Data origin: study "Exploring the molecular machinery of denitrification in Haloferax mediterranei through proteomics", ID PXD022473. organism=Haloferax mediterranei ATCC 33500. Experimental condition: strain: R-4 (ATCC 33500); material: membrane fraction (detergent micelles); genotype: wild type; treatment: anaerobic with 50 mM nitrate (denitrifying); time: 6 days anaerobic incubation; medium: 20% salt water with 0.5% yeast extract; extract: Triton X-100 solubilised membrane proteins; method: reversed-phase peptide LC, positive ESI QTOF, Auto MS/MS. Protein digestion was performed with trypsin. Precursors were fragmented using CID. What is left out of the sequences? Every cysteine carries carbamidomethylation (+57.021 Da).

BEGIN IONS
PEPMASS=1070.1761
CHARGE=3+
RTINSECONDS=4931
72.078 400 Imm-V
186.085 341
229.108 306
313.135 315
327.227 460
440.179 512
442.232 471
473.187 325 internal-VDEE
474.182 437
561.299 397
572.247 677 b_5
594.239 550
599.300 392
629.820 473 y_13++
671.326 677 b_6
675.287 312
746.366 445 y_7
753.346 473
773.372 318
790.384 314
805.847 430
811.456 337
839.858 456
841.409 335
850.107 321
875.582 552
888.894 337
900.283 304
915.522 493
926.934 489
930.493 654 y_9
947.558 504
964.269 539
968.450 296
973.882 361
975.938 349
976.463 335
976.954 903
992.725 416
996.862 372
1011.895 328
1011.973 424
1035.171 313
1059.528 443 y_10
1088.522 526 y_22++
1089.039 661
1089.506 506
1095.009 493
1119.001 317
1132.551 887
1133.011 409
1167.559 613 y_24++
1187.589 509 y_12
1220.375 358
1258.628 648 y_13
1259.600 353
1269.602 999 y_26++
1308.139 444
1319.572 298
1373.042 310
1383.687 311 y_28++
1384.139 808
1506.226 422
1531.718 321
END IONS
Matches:
1) VVDEEVGFASPQSDQLAGVAGAEAIEGENAVK and a sodium ion in place of a proton (+21.982 Da), position not fixed by the fragments | possible